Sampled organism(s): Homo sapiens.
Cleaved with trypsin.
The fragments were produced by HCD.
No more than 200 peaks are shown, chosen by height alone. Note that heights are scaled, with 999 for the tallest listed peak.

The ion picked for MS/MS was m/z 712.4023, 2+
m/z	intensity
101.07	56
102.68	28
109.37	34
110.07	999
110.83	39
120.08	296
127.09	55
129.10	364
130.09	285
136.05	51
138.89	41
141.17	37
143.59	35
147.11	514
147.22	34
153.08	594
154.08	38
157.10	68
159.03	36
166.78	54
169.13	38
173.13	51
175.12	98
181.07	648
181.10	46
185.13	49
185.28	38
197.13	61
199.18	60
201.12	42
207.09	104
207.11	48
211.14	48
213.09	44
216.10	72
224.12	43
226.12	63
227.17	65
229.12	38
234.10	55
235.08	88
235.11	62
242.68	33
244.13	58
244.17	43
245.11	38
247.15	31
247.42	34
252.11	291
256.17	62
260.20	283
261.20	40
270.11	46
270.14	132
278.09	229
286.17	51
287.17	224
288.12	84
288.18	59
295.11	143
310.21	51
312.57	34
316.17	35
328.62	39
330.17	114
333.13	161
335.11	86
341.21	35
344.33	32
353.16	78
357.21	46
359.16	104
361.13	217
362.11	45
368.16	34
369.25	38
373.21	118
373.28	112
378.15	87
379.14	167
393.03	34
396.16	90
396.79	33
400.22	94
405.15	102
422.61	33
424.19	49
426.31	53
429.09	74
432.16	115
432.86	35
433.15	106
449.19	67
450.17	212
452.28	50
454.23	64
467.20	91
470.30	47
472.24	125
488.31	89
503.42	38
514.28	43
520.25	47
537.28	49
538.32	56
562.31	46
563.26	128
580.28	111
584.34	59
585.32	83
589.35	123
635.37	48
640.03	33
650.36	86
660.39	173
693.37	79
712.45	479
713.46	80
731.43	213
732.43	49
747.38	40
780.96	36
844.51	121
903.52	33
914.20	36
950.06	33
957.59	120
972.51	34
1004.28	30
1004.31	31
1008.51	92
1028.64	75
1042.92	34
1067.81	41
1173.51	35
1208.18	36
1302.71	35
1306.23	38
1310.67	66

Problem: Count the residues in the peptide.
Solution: The peptide has 13 residues.

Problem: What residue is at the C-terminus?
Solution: Lysine, symbol K.

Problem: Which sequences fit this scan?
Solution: [+43.0058]-HNTALLAATDLLK
Match confidence: 0.99
Alternatives: -

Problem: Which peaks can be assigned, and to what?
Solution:
Imm-H: 110.07
y1-H2O: 129.10
y1-NH3: 130.09
y1: 147.11
a1: 153.08
a1 iso1: 154.08
b1: 181.07
int AL: 185.13
int LL-CO: 199.18
int DL-CO: 201.12
int NT: 216.10
int AAT-H2O: 226.12
int LL: 227.17
int DL: 229.12
int AAT: 244.13
int LAA: 256.17
y2: 260.20
y2 iso1: 261.20
int ATD-H2O: 270.11
b2-NH3: 278.09
int TAL: 286.17
int ATD: 288.12
b2: 295.11
int TDL: 330.17
y7-H2O²⁺: 357.21
int AATD: 359.16
a3: 368.16
int ALLA: 369.25
y3: 373.28
b3-H2O: 378.15
b3-NH3: 379.14
b3: 396.16
int NTAL: 400.22
b4-H2O: 449.19
b4-NH3: 450.17
b4: 467.20
y4: 488.31
b5-NH3: 563.26
b5: 580.28
y5: 589.35
y6: 660.39
b6: 693.37
y7: 731.43
y7 iso1: 732.43
b7-NH3: 747.38
y8: 844.51
y9: 957.59
y10: 1028.64

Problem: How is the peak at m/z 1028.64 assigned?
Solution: What appears at m/z 1028.64 is y10, namely the last 10 residues (ALLAATDLLK), charge 1+.

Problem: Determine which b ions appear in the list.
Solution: b1, b2, b3, b4, b5 and b6.

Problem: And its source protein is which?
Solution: Ubiquinone biosynthesis monooxygenase COQ6, mitochondrial (COQ6, Q9Y2Z9), residues 419 to 431.